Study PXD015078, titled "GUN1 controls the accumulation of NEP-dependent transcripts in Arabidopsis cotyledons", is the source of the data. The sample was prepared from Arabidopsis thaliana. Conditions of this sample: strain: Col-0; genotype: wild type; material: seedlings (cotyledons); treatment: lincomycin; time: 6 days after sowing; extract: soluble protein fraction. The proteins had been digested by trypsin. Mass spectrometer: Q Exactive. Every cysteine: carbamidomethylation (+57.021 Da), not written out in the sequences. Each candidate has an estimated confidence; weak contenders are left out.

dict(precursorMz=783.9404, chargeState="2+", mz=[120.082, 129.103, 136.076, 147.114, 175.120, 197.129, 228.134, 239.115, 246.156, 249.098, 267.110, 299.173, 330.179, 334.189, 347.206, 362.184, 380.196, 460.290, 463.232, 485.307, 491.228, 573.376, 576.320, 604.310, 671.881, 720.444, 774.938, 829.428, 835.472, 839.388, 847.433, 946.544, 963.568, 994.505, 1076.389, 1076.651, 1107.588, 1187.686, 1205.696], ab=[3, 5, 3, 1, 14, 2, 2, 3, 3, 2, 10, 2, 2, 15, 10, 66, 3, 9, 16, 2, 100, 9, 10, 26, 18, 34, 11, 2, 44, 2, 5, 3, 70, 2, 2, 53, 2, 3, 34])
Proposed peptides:
#1 [Gln->pyro-Glu]-QIHEIKDFLLTAR 0.99
Share of listed intensity explained: 97% | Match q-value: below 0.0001 | Observed mass: 1565.866 Da | Order not fixed by the main ion series: Q1-I2
Explained peaks:
imm F: 120.082
y1: 175.120
a2: 197.129
int. HE-CO: 239.115
y2: 246.156
int. HE-H2O: 249.098
int. HE: 267.110
y3-NH3: 330.179
a3: 334.189
y3: 347.206
b3: 362.184
int. IHE: 380.196
y4: 460.290
a4: 463.232
b4: 491.228
y5: 573.376
a5: 576.320
b5: 604.310
y11++: 671.881
y6: 720.444
precursor-H2O++: 774.938
b7-H2O: 829.428
y7: 835.472
b7: 847.433
y8-NH3: 946.544
y8: 963.568
b8: 994.505
y9: 1076.651
b9: 1107.588
y10-H2O: 1187.686
y10: 1205.696